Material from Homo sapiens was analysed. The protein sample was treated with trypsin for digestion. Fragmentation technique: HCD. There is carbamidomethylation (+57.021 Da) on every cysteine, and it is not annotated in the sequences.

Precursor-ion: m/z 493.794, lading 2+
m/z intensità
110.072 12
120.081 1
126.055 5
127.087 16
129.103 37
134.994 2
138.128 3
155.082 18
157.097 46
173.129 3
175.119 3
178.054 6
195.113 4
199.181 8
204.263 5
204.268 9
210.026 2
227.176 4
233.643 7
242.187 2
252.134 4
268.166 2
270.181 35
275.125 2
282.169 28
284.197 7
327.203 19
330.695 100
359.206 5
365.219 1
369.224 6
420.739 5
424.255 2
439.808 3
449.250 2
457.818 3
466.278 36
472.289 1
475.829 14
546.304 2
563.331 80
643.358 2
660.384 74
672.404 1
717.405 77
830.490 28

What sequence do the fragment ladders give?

Neutral precursor mass: 985.573 Da, from m/z 493.794 at charge 2+.

Beginning at water plus a proton (19.018), read the y ions from the C-terminus:
y1 175.119: +156.101 = R
y3 369.224: +194.105 = maybe P + P
y4 466.278: +97.054 = P
y5 563.331: +97.053 = P
y6 660.384: +97.053 = P
y7 717.405: +57.021 = G
y8 830.490: +113.085 = L/I
Remainder from the last y ion to MH+: 156.09 = a mass that would fit R, or G + V

b fragments, read from the N-terminus, starting with one proton (1.007):
b? 157.097: +156.090 = a mass that would fit R, or G + V
b? 270.181: +113.084 = L/I
b? 327.203: +57.022 = G
b? 424.255: +97.052 = P

Reading, N- to C-terminus: (156.090 Da)LGPPP(194.105 Da)R (unresolved stretches are given as masses). Read L as L or I.

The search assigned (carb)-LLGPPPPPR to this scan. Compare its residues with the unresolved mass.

156.090 = (carb)-L (calculated 156.090)
194.105 = PP (calculated 194.106)
Whole peptide: calculated 985.571 Da, measured 985.573.

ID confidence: 0.99
Ions assigned: 127.09 -> internal-GP-CO, 129.10 -> a1, 155.08 -> internal-GP, 157.10 -> b1, 175.12 -> y1, 195.11 -> internal-PP, 233.64 -> y4++, 242.19 -> a2, 252.13 -> internal-GPP, 268.17 -> internal-LGP, 270.18 -> b2, 282.17 -> y5++, 327.20 -> b3, 330.70 -> y6++, 359.21 -> y7++, 365.22 -> internal-LGPP, 369.22 -> y3, 424.26 -> b4, 449.25 -> y4-NH3, 466.28 -> y4, 546.30 -> y5-NH3, 563.33 -> y5, 643.36 -> y6-NH3, 660.38 -> y6, 717.41 -> y7, 830.49 -> y8